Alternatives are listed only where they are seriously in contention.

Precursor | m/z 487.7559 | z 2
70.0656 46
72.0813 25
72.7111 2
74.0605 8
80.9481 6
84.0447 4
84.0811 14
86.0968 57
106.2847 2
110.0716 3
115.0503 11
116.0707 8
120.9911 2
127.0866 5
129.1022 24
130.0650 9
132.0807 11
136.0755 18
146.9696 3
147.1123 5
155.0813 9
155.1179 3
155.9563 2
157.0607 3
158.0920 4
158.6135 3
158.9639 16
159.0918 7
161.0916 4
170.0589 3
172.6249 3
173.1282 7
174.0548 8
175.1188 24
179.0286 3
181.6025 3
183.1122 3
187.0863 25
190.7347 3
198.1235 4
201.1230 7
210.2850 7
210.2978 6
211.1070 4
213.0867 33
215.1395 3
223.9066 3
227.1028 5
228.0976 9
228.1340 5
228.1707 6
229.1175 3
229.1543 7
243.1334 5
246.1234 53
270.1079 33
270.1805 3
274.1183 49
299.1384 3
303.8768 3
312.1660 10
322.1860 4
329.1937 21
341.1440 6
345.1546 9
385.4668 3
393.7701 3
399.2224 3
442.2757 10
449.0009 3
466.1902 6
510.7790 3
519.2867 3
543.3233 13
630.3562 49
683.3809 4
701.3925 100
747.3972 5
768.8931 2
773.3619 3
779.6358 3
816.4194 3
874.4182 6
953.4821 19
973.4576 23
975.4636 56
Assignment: SWASTLPGR (confidence 99%)
Modifications: none
Theoretical neutral mass: 973.4981 Da
Share of listed intensity explained: 48%
Protein match: Thermosome subunit (ths, A0A2K5ANY4)
Position in protein: 429-437
Protein's organism: Candidatus Nitrosocaldus
Precursor neutral mass: 973.497 Da
Fragment assignments: y1 (175.12), y3 (329.19), y4 (442.28), y5 (543.32), y6 (630.36), y7 (701.39), b2 (274.12), b3 (345.15), y1-NH3 (158.09), y3-NH3 (312.17), y7-H2O (683.38), a2 (246.12), internal PG-CO (127.09), internal PG (155.08), internal TL (215.14), internal STLP (399.22), imm. P (70.07), imm. T (74.06), imm. L/I (86.10), imm. W (159.09)

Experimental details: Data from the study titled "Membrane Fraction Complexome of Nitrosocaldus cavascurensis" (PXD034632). Species of origin: Candidatus Nitrosocaldus cavascurensis. Sample details: material: cell membrane fraction; medium: freshwater medium with 1 mM ammonium chloride and 1 mM pyruvate; setting: bioreactor batch culture at 68 °C, pH 7.0; extract: n-dodecyl-beta-D-maltoside solubilized membrane proteins, blue-native PAGE gel bands. Cleavage enzyme: trypsin. The instrument was Q Exactive HF. Fragment peaks have been charge-reduced to 1+ wherever their charge could be determined.